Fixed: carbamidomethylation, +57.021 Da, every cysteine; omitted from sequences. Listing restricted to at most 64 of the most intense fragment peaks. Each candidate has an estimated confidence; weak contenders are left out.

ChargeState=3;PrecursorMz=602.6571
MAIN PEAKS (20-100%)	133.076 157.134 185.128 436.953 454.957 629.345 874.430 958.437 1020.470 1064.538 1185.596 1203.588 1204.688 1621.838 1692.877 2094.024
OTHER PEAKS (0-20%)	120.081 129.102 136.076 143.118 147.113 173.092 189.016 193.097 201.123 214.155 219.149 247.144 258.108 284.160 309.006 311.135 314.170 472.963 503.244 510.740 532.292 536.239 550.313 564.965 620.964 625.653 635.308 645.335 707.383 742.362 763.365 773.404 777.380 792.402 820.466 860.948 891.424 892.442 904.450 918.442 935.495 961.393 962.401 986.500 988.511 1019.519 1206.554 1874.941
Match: IATGHNIIDELPPCKK
Certainty: 99%
Not ruled out: n/a
Modified residues: only the fixed ones
Precursor error: -0.6 ppm
Intensity explained: 30%
Backbone bonds with an ion: 9 of 15
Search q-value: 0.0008
From protein: Synaptophysin-like protein 1 (SYPL1, Q16563)
Stretches of unproven order: T3-I7, P13-K15
Explained peaks:
147.113 → y1+
532.292 → y4+
629.345 → y5+
986.500 → y8+
1621.838 → y14+
1692.877 → y15+
564.965 → y15+++
185.128 → b2+
707.383 → b7+
820.466 → b8+
935.495 → b9+
1064.538 → b10+
129.102 → y1-H2O+
157.134 → a2+

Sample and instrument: The sample is from Homo sapiens. Conditions of this sample: strain: Jurkat T cells with heavy-labelled Raji B cells; material: PD-1-OST affinity-purified complexes from cell lysate; extract: Strep-Tactin affinity purification. Enzyme: trypsin. What were the spectra measured on? Orbitrap Fusion Lumos. Note that fragments of known charge are reported as if singly charged.